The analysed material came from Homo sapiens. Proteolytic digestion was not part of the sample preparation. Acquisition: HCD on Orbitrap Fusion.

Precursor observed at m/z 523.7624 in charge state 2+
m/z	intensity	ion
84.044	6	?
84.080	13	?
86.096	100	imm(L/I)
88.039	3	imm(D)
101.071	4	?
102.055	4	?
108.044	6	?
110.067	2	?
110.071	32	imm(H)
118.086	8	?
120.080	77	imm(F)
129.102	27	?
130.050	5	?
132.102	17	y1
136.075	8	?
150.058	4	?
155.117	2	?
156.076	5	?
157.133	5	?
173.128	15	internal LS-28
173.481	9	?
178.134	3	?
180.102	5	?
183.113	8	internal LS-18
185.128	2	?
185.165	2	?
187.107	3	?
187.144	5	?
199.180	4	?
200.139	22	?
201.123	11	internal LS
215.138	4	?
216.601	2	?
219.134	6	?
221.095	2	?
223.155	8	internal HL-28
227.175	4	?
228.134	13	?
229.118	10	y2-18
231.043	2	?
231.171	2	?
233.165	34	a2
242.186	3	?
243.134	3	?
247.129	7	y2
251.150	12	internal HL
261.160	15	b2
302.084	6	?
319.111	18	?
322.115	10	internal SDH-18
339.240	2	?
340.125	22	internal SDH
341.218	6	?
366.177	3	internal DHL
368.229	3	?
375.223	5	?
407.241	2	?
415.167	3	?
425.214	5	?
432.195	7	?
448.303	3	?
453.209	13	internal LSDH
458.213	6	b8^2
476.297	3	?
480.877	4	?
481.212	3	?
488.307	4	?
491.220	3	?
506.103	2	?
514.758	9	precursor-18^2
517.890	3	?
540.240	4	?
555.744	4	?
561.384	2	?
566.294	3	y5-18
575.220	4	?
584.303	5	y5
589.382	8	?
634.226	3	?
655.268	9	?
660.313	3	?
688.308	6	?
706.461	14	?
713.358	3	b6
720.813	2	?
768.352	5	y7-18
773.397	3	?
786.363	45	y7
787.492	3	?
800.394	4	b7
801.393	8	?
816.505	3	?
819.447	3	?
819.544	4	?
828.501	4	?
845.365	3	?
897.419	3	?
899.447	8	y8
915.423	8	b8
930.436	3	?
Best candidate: FLSDHLSDL [0.99]
Precursor mass error: +2.1 ppm; Explained intensity: 57%; Backbone bonds with an ion: 6 of 8; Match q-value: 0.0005; Protein: BCL-6 corepressor-like protein 1 (BCORL1, Q5H9F3); Precursor neutral mass: 1045.510 Da; Residues whose order the peaks leave open: S3-D4, H5-L6